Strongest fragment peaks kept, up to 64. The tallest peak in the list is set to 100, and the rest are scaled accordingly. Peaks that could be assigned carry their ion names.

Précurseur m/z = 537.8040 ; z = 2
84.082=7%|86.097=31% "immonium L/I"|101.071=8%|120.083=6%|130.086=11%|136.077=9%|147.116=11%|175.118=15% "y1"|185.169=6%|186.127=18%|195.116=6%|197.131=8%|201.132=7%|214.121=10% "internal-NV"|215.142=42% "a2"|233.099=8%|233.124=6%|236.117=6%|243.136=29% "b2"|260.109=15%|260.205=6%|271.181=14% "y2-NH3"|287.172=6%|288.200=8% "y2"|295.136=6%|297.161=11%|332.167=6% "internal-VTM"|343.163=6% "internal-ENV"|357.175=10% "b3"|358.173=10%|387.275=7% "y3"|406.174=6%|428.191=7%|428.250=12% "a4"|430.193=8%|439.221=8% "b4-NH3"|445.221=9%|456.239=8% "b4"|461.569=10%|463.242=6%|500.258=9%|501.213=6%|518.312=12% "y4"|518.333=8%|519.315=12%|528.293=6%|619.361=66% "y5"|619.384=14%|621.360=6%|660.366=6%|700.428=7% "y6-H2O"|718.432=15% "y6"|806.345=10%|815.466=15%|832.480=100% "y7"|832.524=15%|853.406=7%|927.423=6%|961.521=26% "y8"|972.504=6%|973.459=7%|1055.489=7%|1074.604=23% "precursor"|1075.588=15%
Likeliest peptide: LENVTMVLR [99%]
Mods: none; Elemental formula: C46H83N13O14S; Calculated mass: 1073.5903 Da; Precursor mass error: +2.9 ppm; Bond coverage: 8 of 8; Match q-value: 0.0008; Stretches of unproven order: none

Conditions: Source species: Schistosoma haematobium. Experimental condition: run type: fraction series; strain: Egyptian strain; extract: OFFGEL fraction, trypsin digest; fraction: 11. Proteins were digested with trypsin. These spectra were measured on TripleTOF 5600.